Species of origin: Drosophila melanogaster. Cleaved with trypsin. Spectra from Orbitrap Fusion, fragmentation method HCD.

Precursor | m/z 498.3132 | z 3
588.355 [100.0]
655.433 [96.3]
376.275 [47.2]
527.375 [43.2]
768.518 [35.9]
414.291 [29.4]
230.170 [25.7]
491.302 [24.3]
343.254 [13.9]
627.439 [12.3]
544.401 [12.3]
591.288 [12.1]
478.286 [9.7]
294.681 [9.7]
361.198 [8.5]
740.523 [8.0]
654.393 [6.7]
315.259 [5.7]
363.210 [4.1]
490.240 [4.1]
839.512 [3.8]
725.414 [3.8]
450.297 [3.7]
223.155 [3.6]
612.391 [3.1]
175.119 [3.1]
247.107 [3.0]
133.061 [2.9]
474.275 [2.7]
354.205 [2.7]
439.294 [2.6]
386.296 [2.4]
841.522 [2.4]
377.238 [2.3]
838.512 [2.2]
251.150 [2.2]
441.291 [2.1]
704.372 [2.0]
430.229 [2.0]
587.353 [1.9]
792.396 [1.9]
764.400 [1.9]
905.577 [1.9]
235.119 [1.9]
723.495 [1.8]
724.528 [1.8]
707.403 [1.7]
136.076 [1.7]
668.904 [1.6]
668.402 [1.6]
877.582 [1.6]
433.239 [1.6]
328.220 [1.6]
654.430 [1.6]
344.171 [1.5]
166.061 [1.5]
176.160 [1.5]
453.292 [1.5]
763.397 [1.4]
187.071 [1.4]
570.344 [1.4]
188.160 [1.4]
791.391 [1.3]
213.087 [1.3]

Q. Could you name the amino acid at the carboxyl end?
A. Lysine (K)

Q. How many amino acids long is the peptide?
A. Residue count: 9.

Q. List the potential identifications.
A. {"(tmt)-LALQLHPDK(tmt)": 0.99}

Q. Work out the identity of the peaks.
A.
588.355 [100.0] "y3+"
655.433 [96.3] "b4+"
376.275 [47.2] "y1+"
527.375 [43.2] "b3+"
768.518 [35.9] "b5+"
414.291 [29.4] "b2+"
230.170 [25.7] "cleaved tag"
491.302 [24.3] "y2+"
343.254 [13.9] "b1+"
627.439 [12.3] "a4+"
544.401 [12.3] "?"
591.288 [12.1] "?"
478.286 [9.7] "?"
294.681 [9.7] "y3++"
361.198 [8.5] "?"
740.523 [8.0] "a5+"
654.393 [6.7] "?"
315.259 [5.7] "a1+"
363.210 [4.1] "y4++"
490.240 [4.1] "?"
839.512 [3.8] "?"
725.414 [3.8] "y4+"
450.297 [3.7] "?"
223.155 [3.6] "internal LH-CO"
612.391 [3.1] "?"
175.119 [3.1] "?"
247.107 [3.0] "?"
133.061 [2.9] "?"
474.275 [2.7] "y2-NH3+"
354.205 [2.7] "y4-H2O++"
439.294 [2.6] "?"
386.296 [2.4] "a2+"
841.522 [2.4] "?"
377.238 [2.3] "?"
838.512 [2.2] "?"
251.150 [2.2] "internal LH"
441.291 [2.1] "?"
704.372 [2.0] "?"
430.229 [2.0] "?"
587.353 [1.9] "?"
792.396 [1.9] "?"
764.400 [1.9] "?"
905.577 [1.9] "b6+"
235.119 [1.9] "internal HP"
723.495 [1.8] "?"
724.528 [1.8] "?"
707.403 [1.7] "y4-H2O+"
136.076 [1.7] "?"
668.904 [1.6] "?"
668.402 [1.6] "?"
877.582 [1.6] "a6+"
433.239 [1.6] "?"
328.220 [1.6] "?"
654.430 [1.6] "?"
344.171 [1.5] "?"
166.061 [1.5] "?"
176.160 [1.5] "?"
453.292 [1.5] "b6++"
763.397 [1.4] "?"
187.071 [1.4] "?"
570.344 [1.4] "y3-H2O+"
188.160 [1.4] "?"
791.391 [1.3] "?"
213.087 [1.3] "internal PD"

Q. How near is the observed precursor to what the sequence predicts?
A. Calculation gives m/z 498.3132, hence an error of -0.1 ppm.

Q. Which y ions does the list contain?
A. y1, y2, y3 and y4.